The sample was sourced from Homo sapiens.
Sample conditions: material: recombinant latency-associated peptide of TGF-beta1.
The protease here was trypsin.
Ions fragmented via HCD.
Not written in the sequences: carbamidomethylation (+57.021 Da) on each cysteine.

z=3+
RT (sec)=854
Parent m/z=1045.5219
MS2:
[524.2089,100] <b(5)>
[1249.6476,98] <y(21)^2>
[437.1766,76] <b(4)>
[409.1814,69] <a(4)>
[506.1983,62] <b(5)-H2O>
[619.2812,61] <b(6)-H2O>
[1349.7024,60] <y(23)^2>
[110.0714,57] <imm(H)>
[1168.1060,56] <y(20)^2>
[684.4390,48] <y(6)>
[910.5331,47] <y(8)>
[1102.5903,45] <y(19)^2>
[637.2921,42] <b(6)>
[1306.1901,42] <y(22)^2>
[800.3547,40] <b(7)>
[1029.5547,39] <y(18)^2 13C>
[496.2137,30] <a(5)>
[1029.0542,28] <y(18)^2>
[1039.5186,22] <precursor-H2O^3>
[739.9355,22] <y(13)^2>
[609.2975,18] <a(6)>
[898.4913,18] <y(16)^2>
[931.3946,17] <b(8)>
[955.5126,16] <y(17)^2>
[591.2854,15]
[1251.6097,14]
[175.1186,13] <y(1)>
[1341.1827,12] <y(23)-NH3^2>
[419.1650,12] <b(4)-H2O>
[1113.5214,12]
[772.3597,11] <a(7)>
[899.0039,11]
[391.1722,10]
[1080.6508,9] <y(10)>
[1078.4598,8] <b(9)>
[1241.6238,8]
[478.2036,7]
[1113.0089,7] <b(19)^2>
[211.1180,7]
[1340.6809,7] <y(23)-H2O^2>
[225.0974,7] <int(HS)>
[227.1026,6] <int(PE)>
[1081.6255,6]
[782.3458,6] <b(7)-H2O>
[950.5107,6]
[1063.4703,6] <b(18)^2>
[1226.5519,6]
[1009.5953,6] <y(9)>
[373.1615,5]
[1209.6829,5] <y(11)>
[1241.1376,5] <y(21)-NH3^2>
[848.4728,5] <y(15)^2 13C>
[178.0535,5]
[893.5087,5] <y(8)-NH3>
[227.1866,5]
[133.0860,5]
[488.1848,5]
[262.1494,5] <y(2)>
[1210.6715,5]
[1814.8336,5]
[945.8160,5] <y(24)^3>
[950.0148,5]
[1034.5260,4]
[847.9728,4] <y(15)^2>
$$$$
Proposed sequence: [Gln->pyro-Glu]-QSTHSIYMFFNTSELREAVPEPVLLSR
Match probability: 99%
Theoretical neutral mass: 3133.5543 Da
Share of listed intensity explained: 90%
Protein's organism: Homo sapiens